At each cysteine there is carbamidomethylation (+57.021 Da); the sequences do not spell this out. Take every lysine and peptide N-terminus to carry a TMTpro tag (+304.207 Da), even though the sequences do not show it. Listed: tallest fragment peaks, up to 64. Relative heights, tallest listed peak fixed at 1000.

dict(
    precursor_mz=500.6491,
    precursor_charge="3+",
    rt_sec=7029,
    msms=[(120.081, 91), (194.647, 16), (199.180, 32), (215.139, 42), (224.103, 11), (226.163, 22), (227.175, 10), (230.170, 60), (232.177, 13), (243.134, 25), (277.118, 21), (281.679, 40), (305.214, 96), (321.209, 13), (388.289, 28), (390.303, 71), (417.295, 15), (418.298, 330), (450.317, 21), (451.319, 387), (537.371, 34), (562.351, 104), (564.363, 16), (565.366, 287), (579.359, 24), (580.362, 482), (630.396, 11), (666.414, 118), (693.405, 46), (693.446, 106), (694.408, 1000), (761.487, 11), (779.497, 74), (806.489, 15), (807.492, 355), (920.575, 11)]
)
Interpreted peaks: y1 +K at 451.319; y1(2+) at 226.163; y2 +E at 580.362; y3 +L at 693.446; b1 +L at 418.298; b2 +F at 565.366; b3 +E at 694.408; b4 +L at 807.492; b5 +L at 920.575; y2-18 at 562.351; y2-18(2+) at 281.679; a1 at 390.303; a2 at 537.371; a3 at 666.414; a4 at 779.497; int. LL-28 at 199.180; int. EL-28 at 215.139; int. LL at 227.175; int. EL at 243.134; int. FE at 277.118; imm F at 120.081; tag ion at 305.214
Proposed sequence: LFELLEK (confidence 60%); alternatively IFEILEK (confidence 40%)
The I/L forms fit the peaks equally well.
Precursor neutral mass: 1498.925 Da

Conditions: The sample was prepared from Mus musculus. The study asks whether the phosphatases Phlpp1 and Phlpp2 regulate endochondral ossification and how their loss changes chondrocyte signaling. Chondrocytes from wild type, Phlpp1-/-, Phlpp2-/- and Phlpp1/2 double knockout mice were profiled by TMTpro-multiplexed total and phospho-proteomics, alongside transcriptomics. Recorded for this sample: material: chondrocytes; extract: total protein (unenriched); fraction: 05. The enzyme used for digestion was trypsin. Acquired on Orbitrap Fusion Lumos.